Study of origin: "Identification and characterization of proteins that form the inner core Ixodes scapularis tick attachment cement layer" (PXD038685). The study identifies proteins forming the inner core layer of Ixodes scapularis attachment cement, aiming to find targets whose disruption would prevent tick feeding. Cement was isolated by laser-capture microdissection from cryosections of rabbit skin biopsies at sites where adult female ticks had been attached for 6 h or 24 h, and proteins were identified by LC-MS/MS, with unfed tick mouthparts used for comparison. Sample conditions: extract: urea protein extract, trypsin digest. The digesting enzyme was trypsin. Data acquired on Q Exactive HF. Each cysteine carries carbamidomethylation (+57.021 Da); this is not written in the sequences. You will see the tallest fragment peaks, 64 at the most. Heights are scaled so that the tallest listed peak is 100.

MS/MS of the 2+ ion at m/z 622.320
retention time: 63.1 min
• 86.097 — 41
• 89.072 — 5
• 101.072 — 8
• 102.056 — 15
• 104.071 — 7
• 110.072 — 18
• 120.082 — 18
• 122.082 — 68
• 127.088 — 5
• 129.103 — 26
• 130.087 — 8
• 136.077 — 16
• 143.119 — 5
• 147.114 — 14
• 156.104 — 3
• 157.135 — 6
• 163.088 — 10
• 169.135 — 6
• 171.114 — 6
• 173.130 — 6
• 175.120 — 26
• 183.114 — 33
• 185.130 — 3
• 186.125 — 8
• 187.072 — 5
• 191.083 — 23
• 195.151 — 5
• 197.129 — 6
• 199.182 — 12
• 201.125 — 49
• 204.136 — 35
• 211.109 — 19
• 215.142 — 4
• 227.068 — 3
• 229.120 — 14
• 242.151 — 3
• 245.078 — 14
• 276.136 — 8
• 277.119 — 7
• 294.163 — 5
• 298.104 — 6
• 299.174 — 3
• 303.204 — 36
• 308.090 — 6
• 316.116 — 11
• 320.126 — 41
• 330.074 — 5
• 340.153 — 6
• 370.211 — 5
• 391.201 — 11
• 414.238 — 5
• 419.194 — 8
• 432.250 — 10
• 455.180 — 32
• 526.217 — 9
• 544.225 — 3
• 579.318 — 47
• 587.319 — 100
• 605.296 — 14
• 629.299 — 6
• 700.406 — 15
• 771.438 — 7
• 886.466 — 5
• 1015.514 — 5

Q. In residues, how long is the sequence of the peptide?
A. Number of residues: 11.

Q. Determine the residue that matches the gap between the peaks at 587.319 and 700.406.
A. The peaks are 113.087 apart, matching leucine or isoleucine (L/I) with residue mass 113.084.

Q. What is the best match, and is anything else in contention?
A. EVEDALPVTDR 99%

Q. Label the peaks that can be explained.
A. 587.319 -> y5, 201.125 -> a2, 86.097 -> immonium L/I, 455.180 -> b4-18, 175.120 -> y1, 211.109 -> b2-18, 700.406 -> y6, 102.056 -> a1, 229.120 -> b2, 316.116 -> internal EDA, 391.201 -> y3, 526.217 -> b5-18, 771.438 -> y7, 298.104 -> internal EDA-18, 340.153 -> b3-18, 886.466 -> y8, 294.163 -> y5(2+), 1015.514 -> y9, 544.225 -> b5

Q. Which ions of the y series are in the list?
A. y1, y3, y5, y6, y7, y8 and y9.